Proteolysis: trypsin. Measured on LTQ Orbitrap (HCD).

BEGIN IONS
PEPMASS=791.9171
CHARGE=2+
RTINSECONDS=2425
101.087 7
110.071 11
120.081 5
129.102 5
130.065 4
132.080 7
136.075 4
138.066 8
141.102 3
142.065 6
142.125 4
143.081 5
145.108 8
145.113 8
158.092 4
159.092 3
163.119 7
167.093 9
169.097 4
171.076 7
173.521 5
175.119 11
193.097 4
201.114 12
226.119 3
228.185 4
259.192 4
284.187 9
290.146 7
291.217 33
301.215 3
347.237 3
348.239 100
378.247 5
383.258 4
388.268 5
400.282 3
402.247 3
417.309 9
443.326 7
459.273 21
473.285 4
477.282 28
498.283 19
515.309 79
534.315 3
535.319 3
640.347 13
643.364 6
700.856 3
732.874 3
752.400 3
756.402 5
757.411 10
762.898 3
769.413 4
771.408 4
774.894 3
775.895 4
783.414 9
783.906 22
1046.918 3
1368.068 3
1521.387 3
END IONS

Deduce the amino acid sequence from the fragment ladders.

The precursor has m/z 791.9171 and charge 2+, which gives a neutral mass of 1581.820 Da.

y-ion series, C-terminus onward, starting at 19.018 (water plus a proton):
y1 291.217: +272.199 = K(+144.10)
y2 348.239: +57.022 = G
y3 477.282: +129.043 = E
y4 640.347: +163.065 = Y
The gap from the last y ion to the whole peptide (MH+) is 942.48, which corresponds to an unassigned stretch

b ions, from the N-terminus, starting at a proton (1.007):
b1 301.215: +300.208 = R with the terminal +144.10
b2 400.282: +99.067 = V
b3 515.309: +115.027 = D
b4 643.364: +128.055 = Q
b5 757.411: +114.047 = N

Joining the ladders at b 757.411 and y 640.347: 186.08 = W

The peptide (+144.10)-RVDQNWYEGK(+144.10) is the match, with a theoretical mass of 1581.814 Da.

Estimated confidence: 0.99
Assigned peaks: 348.239 y2+; 515.309 b3+; 291.217 y1+; 477.282 y3+; 459.273 y3-H2O+; 498.283 b3-NH3+; 640.347 y4+; 757.411 b5+; 783.414 precursor-NH3++; 643.364 b4+; 136.075 Imm-Y; 383.258 b2-NH3+; 159.092 Imm-W; 400.282 b2+; 301.215 b1+